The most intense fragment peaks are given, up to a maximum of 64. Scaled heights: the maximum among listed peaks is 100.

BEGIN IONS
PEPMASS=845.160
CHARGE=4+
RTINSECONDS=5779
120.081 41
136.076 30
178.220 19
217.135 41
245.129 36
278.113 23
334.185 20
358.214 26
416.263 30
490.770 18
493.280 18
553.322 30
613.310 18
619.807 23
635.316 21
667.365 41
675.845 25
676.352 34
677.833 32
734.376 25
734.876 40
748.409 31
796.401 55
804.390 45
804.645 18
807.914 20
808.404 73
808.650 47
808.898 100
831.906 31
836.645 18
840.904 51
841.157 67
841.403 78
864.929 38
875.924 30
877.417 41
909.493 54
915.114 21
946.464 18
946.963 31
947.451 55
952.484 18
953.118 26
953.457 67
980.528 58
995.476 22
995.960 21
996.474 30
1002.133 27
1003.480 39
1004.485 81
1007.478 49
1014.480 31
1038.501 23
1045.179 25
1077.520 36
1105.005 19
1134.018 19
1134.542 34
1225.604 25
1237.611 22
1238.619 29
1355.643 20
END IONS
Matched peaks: no ion series assigned
Sequence: no reliable match

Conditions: Protease: trypsin. Spectra were recorded on Orbitrap Fusion Lumos using HCD fragmentation.